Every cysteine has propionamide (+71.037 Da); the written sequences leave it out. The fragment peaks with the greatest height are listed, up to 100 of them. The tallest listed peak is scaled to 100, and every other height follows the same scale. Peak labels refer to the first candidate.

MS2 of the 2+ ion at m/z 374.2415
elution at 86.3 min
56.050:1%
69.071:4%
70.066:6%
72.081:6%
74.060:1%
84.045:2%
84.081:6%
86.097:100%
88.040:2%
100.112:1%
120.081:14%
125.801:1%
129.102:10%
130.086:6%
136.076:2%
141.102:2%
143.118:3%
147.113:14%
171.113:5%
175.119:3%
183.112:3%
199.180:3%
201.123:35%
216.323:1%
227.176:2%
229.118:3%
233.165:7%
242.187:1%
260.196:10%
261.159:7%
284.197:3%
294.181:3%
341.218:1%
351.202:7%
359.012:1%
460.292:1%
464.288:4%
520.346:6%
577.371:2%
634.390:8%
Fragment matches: 84.08 immonium K-NH3; 86.10 immonium L/I; 120.08 immonium F; 129.10 y1-H2O+; 130.09 y1-NH3+; 143.12 a2+; 147.11 y1+; 171.11 b2+; 199.18 int(LL-CO); 227.18 int(LL); 284.20 b3+; 294.18 y2+; 341.22 int(GLLG); 351.20 y3+; 464.29 y4+; 577.37 y5+; 634.39 y6+
Best hit: IGLLGFK (99%)
Modifications: none; Elemental formula: C37H62N8O8; Theoretical neutral mass: 746.4691 Da; Explained intensity: 64%; Bond coverage: 6 of 6; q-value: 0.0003; Protein: AN1-type domain-containing protein (PANT1444_LOCUS6295, A0A7S0EB71); Neutral mass: 746.468 Da; Order taken from the database: none

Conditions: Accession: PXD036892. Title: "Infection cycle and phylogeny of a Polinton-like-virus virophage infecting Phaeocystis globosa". Sample conditions: method: Q Exactive HF. The proteins underwent trypsin digestion. Fragmentation = HCD.